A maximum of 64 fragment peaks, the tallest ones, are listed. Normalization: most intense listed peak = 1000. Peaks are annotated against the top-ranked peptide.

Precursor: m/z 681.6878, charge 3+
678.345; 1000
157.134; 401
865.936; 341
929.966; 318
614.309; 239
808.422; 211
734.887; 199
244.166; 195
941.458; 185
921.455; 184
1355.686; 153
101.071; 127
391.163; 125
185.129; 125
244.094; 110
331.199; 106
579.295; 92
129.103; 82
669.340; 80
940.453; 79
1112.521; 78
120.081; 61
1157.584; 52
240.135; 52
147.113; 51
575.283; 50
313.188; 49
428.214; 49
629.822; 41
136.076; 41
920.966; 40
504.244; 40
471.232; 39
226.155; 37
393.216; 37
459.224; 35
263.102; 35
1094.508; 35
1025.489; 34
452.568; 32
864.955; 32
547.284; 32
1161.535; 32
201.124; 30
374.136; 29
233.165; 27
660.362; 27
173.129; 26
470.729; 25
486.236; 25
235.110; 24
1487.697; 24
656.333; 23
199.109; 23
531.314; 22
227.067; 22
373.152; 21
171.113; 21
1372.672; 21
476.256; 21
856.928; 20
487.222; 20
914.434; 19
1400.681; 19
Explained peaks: 147.113 is y1, 244.166 is y2, 331.199 is y3, 531.314 is y5, 660.362 is y6, 1157.584 is y10, 579.295 is y10(2+), 629.822 is y11(2+), 1355.686 is y12, 678.345 is y12(2+), 734.887 is y13(2+), 808.422 is y14(2+), 865.936 is y15(2+), 929.966 is y16(2+), 185.129 is b2, 313.188 is b3, 428.214 is b4, 575.283 is b5, 856.928 is b15(2+), 129.103 is y1-H2O, 226.155 is y2-H2O, 669.340 is y12-H2O(2+), 920.966 is y16-H2O(2+), 921.455 is y16-NH3(2+), 940.453 is b17-NH3(2+), 157.134 is a2, 171.113 is internal PT-CO, 173.129 is internal TV-CO, 199.109 is internal PT, 201.124 is internal TV, 235.110 is internal DF-CO, 244.094 is internal QD, 263.102 is internal DF, 391.163 is internal QDF, 504.244 is internal IQDF, 101.071 is imm(Q), 120.081 is imm(F)
Best candidate: AIQDFIPTPERDETVSPK
Probability: 0.99
Modified residues: none | Precursor mass error: +4.7 ppm | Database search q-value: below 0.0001 | Protein match: Translation initiation factor 2 subunit gamma (eif2g, Q6LXY6) | Protein positions: 194-211 | Protein's organism: Methanococcus maripaludis | Precursor neutral mass: 2042.042 Da

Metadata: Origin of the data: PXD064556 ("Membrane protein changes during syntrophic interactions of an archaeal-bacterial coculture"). The study's record names Nitratidesulfovibrio vulgaris str. Hildenborough and Methanococcus maripaludis S2. The sample: treatment: monoculture; material: whole cells; medium: CCMA medium, anaerobic, 37 °C; time: stationary phase. The peptides come from proteins digested with trypsin. The spectra come from Orbitrap Exploris 480, and fragmentation was by HCD.